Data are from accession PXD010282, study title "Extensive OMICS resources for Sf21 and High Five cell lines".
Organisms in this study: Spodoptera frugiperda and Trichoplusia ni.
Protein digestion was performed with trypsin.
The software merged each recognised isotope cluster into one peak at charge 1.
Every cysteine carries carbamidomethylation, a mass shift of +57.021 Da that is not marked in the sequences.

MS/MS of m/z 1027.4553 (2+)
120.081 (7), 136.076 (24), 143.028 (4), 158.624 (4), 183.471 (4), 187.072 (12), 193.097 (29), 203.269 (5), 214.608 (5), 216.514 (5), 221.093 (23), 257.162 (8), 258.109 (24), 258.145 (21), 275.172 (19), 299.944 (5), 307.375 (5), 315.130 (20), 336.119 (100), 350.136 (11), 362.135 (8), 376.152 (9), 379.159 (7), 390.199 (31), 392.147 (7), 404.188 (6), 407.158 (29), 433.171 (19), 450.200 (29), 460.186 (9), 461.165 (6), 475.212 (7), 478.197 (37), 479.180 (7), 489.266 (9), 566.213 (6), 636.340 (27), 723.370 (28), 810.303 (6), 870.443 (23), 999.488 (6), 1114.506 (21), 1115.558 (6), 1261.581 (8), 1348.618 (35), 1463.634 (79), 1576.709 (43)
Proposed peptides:
* GYDAAIDSFDEFSFVDQK, almost certain
Mods: none
Elemental formula: C93H128N20O33
Calculated monoisotopic mass: 2052.8953 Da
Share of listed intensity explained: 84%
From protein: Rab5 GDP/GTP exchange factor isoform X1 (LOC113504389, A0A7E5WP38)
Position in protein: 658-675
Organism: Trichoplusia ni
Observed mass: 2052.896 Da
Residues whose order the peaks leave open: G1-Y2, Q17-K18
Explained peaks:
120.081 7 F immonium
136.076 24 Y immonium
143.028 4 n/a
158.624 4 n/a
183.471 4 n/a
187.072 12 int. DA
193.097 29 a2
203.269 5 n/a
214.608 5 n/a
216.514 5 n/a
221.093 23 b2
257.162 8 y2-H2O
258.109 24 int. DAA
258.145 21 y2-NH3
275.172 19 y2
299.944 5 n/a
307.375 5 n/a
315.130 20 n/a
336.119 100 b3
350.136 11 int. YDA
362.135 8 n/a
376.152 9 n/a
379.159 7 n/a
390.199 31 y3
392.147 7 int. FDE
404.188 6 n/a
407.158 29 b4
433.171 19 n/a
450.200 29 a5
460.186 9 b5-H2O
461.165 6 n/a
475.212 7 n/a
478.197 37 b5
479.180 7 int. SFDE
489.266 9 y4
566.213 6 n/a
636.340 27 y5
723.370 28 y6
810.303 6 n/a
870.443 23 y7
999.488 6 y8
1114.506 21 y9
1115.558 6 n/a
1261.581 8 y10
1348.618 35 y11
1463.634 79 y12
1576.709 43 y13